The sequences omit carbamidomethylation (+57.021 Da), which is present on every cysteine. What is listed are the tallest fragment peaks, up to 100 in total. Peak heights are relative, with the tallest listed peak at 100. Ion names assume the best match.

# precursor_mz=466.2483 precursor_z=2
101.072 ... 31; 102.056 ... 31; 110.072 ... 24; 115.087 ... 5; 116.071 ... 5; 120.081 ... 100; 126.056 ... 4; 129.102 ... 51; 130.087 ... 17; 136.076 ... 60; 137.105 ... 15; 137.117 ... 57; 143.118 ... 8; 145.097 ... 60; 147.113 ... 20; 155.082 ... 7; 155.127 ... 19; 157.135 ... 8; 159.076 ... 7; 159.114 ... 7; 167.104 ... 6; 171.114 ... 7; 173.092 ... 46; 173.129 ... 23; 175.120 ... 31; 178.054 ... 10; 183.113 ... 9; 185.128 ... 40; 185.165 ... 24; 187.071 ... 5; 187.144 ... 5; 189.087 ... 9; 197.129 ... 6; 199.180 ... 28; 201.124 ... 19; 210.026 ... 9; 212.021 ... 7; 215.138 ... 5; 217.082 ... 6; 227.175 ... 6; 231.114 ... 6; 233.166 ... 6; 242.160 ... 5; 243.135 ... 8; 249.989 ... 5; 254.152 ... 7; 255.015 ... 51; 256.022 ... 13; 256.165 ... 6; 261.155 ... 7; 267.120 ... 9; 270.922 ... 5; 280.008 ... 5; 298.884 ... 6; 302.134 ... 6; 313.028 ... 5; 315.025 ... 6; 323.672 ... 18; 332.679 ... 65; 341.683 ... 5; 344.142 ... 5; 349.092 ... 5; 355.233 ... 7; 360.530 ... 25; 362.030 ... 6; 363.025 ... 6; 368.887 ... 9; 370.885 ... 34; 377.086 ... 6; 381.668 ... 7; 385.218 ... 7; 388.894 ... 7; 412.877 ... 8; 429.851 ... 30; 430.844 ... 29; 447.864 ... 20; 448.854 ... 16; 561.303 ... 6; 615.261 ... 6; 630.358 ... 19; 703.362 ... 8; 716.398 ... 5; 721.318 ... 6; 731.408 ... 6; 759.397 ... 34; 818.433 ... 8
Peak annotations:
y1	185.128
y2	256.165
y3	355.233
y5	630.358
y6	759.397
b2	173.092
b3	302.134
b2-18	155.082
a2	145.097
Q immonium	101.072
E immonium	102.056
F immonium	120.081
Interpretation: TAEFQVAR(+10.01)
Match probability: 55%
Observed mass: 930.482 Da

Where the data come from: Sample conditions: organism: Homo sapiens; hepatitis C virus; strain: Huh7.5; material: cell lysate streptavidin pull-down; extract: biotinylated proteins, streptavidin enrichment, in-gel trypsin digest. The proteins underwent trypsin digestion. For these measurements the instrument was Q Exactive and fragmentation was done by HCD.